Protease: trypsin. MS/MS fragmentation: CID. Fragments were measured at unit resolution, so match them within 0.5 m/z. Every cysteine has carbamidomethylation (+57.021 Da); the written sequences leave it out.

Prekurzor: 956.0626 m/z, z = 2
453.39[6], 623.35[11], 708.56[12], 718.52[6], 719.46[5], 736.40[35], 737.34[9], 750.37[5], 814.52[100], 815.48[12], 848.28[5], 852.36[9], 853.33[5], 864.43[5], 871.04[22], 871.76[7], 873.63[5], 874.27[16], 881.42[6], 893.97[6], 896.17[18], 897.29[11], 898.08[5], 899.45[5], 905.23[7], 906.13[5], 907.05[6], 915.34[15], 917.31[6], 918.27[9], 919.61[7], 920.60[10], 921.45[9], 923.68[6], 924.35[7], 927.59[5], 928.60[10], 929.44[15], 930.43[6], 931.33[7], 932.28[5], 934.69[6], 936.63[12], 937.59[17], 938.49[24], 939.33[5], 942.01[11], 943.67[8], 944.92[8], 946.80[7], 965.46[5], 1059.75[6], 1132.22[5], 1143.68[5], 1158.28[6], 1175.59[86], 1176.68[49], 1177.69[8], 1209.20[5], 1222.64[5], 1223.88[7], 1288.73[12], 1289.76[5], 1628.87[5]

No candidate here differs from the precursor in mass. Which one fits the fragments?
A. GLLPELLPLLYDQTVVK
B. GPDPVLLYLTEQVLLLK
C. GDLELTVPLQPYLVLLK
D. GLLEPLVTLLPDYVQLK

The answer is A. Count of matched b and y ions: 12 for A, 2 for B, 2 for C and 7 for D.

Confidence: 99%
Peak assignments:
b6	623.35
a7	708.56
b7-H2O	718.52
b7	736.40
b7 isotope	737.34
y14 2+	814.52
y7	852.36
y7 isotope	853.33
y15 2+	871.04
y16 2+	927.59
b9-H2O	928.60
y8	965.46
b10	1059.75
y10	1175.59
y10 isotope	1176.68
b11	1222.64
y11	1288.73
y11 isotope	1289.76